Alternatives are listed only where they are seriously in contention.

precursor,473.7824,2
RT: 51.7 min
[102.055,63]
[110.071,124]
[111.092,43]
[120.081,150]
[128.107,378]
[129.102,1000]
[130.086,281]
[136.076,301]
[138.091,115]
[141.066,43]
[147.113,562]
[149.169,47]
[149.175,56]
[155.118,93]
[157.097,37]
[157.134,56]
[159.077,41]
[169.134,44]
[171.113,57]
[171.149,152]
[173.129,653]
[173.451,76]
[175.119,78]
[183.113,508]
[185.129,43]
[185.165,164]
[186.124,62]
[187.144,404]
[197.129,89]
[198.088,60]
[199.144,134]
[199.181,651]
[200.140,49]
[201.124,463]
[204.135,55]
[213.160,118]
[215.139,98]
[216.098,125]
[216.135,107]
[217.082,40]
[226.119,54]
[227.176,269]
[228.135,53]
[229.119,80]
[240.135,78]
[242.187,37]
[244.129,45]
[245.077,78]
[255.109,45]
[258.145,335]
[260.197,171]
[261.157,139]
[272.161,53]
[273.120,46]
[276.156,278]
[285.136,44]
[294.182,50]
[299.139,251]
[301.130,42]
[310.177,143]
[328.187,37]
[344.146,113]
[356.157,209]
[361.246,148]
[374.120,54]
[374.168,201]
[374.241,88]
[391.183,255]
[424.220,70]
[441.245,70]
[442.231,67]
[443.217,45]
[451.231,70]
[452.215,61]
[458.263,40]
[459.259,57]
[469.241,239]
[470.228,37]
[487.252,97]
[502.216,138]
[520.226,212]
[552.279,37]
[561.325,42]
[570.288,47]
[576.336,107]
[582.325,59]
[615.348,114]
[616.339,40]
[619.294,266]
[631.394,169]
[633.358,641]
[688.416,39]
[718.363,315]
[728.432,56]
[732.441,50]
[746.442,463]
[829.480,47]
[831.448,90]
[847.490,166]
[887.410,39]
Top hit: VTLGTNTIK (confidence 99%)
Chemical formula: C41H75N11O14
Calculated mass: 945.5495 Da
Explained intensity: 39%
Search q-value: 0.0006
Source protein: Outer membrane autotransporter barrel domain protein (HMPREF0397_0489, D5RBA4)
Residues: 2328-2336
Precursor neutral mass: 945.550 Da
Residues the ladder does not order: T5-N6
Matched peaks: 129.102: y1-H2O, 130.086: y1-NH3, 147.113: y1, 173.129: a2, 183.113: b2-H2O, 201.124: b2, 242.187: y2-H2O, 255.109: internal-GTN-H2O, 260.197: y2, 272.161: internal-TLG, 273.120: internal-GTN, 361.246: y3, 374.168: internal-GTNT, 458.263: y4-NH3, 576.336: y5, 615.348: y6-H2O, 633.358: y6, 728.432: y7-H2O, 746.442: y7, 829.480: y8-H2O, 847.490: y8
Another precursor seems to contribute: ILVVEDEK [z=2] - 227.176: b2, 276.156: y2, 391.183: y3, 520.226: y4, 619.294: y5, 718.363: y6, 831.448: y7

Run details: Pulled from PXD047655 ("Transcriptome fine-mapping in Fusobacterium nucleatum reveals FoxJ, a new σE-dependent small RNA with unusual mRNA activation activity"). Sample: Fusobacterium nucleatum subsp. nucleatum ATCC 23726. Conditions of this sample: strain: ATCC 23726; material: cells; genome: NZ_CP028109.1. Digested with trypsin. MS instrument: Orbitrap Fusion | fragmentation: HCD.